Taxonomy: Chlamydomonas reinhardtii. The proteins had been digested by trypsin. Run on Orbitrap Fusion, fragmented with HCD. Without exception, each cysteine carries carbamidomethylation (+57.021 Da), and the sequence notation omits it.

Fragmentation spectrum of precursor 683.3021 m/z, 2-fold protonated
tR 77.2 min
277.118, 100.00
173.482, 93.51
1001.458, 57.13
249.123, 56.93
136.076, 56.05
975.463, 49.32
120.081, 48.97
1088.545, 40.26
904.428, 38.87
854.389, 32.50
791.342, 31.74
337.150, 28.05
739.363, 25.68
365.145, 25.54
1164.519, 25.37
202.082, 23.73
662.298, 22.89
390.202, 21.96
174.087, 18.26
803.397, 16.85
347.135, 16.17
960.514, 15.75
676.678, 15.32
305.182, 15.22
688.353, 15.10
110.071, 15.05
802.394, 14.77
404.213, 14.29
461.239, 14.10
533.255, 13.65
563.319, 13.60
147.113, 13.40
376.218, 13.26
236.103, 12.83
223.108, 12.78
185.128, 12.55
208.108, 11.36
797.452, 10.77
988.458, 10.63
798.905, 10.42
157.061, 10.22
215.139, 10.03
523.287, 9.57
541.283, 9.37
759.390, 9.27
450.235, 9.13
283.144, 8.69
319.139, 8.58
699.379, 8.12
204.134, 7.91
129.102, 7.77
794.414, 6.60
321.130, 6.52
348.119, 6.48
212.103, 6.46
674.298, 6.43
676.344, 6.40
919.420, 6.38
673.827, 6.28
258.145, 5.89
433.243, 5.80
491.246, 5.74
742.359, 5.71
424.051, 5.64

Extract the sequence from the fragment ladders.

Precursor m/z = 683.3021, charge = 2+, neutral mass = 1364.590 Da.

For the y series, read from the C-terminus and start from water plus a proton (19.018):
y1 147.113: +128.095 = K
y2 204.134: +57.021 = G
y3 305.182: +101.048 = T
y4 376.218: +71.036 = A
y5 523.287: +147.069 = F
y7 739.363: +216.076 = perhaps D + T, or E + S (order unknown)
y8 854.389: +115.026 = D
y9 1001.458: +147.069 = F
y10 1164.519: +163.061 = Y
Interval from the last y ion to the full peptide (MH+): 201.08 = perhaps N + S (order unknown)

Here is the b series, read from the N-terminus and starting from a proton (1.007):
b2 202.082: +201.075 = perhaps N + S (order unknown)
b3 365.145: +163.063 = Y

That gives {201.075}YFD{216.076}FATGK; these steps do not settle the rest.

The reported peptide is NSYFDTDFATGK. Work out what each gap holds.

201.075 = NS (calculated 201.075)
216.076 = TD (calculated 216.075)
Total: 1364.588 Da calculated, 1364.590 Da from the precursor.

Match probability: 0.99
Marked peaks: 1001.46 -> y9, 136.08 -> imm(Y), 120.08 -> imm(F), 854.39 -> y8, 337.15 -> a3, 739.36 -> y7, 365.15 -> b3, 1164.52 -> y10, 202.08 -> b2, 174.09 -> a2, 347.14 -> b3-H2O, 305.18 -> y3, 147.11 -> y1, 376.22 -> y4, 523.29 -> y5, 204.13 -> y2, 129.10 -> y1-H2O, 348.12 -> b3-NH3, 674.30 -> p-H2O^2
Likely also present: KLAANADLYVNDAFGTAHR, charge 3, m/z 683.02; its peaks: 541.28 -> y5, 688.35 -> y6, 759.39 -> y7, 797.45 -> b8, 960.51 -> b9, 988.46 -> y9